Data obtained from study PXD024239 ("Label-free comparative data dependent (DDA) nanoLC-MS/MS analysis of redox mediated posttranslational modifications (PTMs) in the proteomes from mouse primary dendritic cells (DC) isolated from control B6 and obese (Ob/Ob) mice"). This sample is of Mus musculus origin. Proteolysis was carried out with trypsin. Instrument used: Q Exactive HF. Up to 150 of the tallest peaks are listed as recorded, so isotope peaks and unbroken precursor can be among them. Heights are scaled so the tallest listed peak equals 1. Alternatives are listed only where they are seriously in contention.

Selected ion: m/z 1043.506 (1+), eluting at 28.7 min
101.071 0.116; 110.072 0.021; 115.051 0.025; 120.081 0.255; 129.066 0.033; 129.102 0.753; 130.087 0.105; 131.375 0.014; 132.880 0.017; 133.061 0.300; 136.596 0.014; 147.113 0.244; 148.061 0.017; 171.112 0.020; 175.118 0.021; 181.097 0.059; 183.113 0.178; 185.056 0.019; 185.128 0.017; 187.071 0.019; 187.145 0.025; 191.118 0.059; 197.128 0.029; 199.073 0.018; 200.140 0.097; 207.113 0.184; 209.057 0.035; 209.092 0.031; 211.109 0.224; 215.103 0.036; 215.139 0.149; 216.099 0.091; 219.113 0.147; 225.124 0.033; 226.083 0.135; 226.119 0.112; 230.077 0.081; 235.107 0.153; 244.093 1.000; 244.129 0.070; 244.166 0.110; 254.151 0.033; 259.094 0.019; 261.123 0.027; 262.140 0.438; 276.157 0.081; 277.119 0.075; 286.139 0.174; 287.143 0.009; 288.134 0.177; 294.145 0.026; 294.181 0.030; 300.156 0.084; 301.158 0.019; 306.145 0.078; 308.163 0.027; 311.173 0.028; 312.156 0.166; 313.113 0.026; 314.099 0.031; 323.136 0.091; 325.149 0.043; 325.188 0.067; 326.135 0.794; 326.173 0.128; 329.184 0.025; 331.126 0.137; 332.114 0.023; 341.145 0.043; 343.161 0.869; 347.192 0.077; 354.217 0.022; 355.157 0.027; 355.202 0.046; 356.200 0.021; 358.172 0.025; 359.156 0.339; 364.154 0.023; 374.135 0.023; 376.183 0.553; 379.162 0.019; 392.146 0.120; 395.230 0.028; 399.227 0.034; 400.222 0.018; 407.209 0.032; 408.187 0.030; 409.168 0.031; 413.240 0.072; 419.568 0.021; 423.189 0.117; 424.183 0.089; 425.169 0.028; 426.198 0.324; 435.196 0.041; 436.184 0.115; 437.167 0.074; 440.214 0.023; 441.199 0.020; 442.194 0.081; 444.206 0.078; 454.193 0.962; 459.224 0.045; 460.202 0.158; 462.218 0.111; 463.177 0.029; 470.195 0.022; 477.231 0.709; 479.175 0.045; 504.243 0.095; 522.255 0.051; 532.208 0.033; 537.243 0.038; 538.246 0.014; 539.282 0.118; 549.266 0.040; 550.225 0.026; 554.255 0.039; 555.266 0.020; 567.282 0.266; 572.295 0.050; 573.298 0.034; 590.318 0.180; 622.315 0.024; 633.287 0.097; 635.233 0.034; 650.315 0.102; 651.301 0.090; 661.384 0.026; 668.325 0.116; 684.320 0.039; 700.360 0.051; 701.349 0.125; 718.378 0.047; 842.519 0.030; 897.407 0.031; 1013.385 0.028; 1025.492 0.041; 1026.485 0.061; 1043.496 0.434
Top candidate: [-17.0265]-QVDQLTNDK (confidence 0.90)
Modifications: cyclisation to pyroglutamate on the N-terminus; Elemental formula: C43H70N12O18; Calculated monoisotopic mass: 1042.4931 Da; Cleavages seen: 7 of 8; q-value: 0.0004; Protein: Vimentin (Vim, P20152); Species: Mus musculus; Stretches of unproven order: Q1-V2
Peak identities:
* 147.113 = y(1) +K
* 262.140 = y(2) +D
* 376.183 = y(3) +N
* 477.231 = y(4) +T
* 590.318 = y(5) +L
* 718.378 = y(6) +Q
* 211.109 = b(2) +[-17.0265]-QV
* 326.135 = b(3) +D
* 454.193 = b(4) +Q
* 567.282 = b(5) +L
* 668.325 = b(6) +T
* 129.102 = y(1)-H2O
* 244.129 = y(2)-H2O
* 358.172 = y(3)-H2O
* 459.224 = y(4)-H2O
* 460.202 = y(4)-NH3
* 700.360 = y(6)-H2O
* 701.349 = y(6)-NH3
* 436.184 = b(4)-H2O
* 437.167 = b(4)-NH3
* 549.266 = b(5)-H2O
* 650.315 = b(6)-H2O
* 651.301 = b(6)-NH3
* 183.113 = a(2)
* 426.198 = a(4)
* 539.282 = a(5)
* 1025.492 = parent-H2O
* 1043.496 = parent
* 311.173 = internal LTN-H2O
* 313.113 = internal TND-H2O
* 329.184 = internal LTN
* 331.126 = internal TND
* 343.161 = internal VDQ
* 101.071 = imm(Q)